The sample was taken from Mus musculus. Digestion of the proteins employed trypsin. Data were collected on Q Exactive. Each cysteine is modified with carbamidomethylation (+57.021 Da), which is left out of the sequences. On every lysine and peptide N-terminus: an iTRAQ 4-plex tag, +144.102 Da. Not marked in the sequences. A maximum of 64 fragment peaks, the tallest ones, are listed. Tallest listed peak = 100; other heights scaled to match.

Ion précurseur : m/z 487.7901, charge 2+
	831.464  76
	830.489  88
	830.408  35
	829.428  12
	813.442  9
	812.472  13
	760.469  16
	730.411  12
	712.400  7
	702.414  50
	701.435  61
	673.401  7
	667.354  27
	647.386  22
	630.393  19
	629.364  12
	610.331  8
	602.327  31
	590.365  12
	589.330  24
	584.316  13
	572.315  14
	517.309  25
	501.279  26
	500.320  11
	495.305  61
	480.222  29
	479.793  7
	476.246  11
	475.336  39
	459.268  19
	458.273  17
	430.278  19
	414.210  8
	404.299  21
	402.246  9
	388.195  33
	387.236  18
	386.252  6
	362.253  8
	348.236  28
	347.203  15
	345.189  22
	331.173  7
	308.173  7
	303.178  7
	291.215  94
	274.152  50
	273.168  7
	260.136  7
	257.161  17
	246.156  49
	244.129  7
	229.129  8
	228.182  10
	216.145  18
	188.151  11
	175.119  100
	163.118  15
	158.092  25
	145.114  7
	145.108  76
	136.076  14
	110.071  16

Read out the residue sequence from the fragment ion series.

A precursor at m/z 487.7901 with charge 2+ means a neutral mass of 973.566 Da.

Reading the y ions from the C-terminus, with water plus a proton (19.018) as the start:
y1 175.119: +156.101 = R
y 430.278: +255.159 = possibly R + V (order not shown)
y 517.309: +87.031 = S
y 630.393: +113.084 = L/I
y 701.435: +71.042 = A
Remainder from the last y ion to MH+: 273.14 = E with the terminal +144.10

b series, reading in from the N-terminus, initial value a proton (1.007):
b1 274.152: +273.145 = E with the terminal +144.10
b2 345.189: +71.037 = A
b3 458.273: +113.084 = L/I
b5 602.327: +144.054 = possibly G + S (order not shown)
Gap from the last b ion to MH+ - H2O: 354.24 = residues left unassigned

Given the precursor mass, the b ion at 602.327 and the y ion at 430.278 break bonds that are 57.02 apart: G
Given the precursor mass, the b ion at 602.327 and the y ion at 175.119 break bonds that are 198.13 apart: possibly V + V

From these steps alone: EALSG<gap 198.13>R. Each L may be isoleucine.

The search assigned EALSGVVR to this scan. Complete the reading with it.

198.13: VV, 198.137 by calculation
Whole peptide: calculated 973.568 Da, measured 973.566.

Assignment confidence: high
Fragment assignments:
145.108 → tag ion
158.092 → y1-NH3
175.119 → y1
244.129 → internal SGV
246.156 → a1
257.161 → y2-NH3
274.152 → b1
345.189 → b2
430.278 → y4
458.273 → b3
517.309 → y5
584.316 → b5-H2O
602.327 → b5
630.393 → y6
701.435 → y7